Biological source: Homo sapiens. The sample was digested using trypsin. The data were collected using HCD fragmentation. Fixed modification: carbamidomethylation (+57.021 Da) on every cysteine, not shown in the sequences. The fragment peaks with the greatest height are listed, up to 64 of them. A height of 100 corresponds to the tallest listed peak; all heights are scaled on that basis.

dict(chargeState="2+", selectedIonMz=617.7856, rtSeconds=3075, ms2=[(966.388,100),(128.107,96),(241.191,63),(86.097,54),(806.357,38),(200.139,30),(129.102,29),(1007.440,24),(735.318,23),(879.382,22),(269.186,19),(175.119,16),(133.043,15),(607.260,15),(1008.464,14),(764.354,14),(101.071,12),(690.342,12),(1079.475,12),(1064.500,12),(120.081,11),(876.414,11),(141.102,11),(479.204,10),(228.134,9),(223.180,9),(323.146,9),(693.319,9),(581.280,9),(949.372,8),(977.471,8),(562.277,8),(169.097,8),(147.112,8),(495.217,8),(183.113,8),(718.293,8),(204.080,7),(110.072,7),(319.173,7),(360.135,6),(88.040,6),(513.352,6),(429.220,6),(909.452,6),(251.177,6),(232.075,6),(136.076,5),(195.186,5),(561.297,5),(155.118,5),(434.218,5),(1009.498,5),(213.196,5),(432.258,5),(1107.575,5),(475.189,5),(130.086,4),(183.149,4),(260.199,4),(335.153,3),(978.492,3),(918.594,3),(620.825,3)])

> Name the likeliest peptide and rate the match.
(ac)-IICAQQCSGR
Confidence: confident, 99%
Could also be: none

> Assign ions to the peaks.
m/z 86.097: Imm-L/I
m/z 101.071: Imm-Q
m/z 128.107: a1
m/z 133.043: Imm-C(cam)
m/z 175.119: y1
m/z 204.080: int CA-CO
m/z 232.075: int CA
m/z 241.191: a2
m/z 251.177: b2-H2O
m/z 269.186: b2
m/z 319.173: y3
m/z 360.135: int CAQ
m/z 429.220: b3
m/z 475.189: y8-NH3++
m/z 479.204: y4
m/z 607.260: y5
m/z 718.293: y6-NH3
m/z 735.318: y6
m/z 806.357: y7
m/z 949.372: y8-NH3
m/z 966.388: y8
m/z 1079.475: y9

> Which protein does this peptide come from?
Epidermal growth factor receptor (EGFR, P00533), residues 213 to 222.

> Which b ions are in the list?
b2 and b3.

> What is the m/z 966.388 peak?
That's y8 at m/z 966.388, in other words the last 8 residues (CAQQCSGR), charge 1+.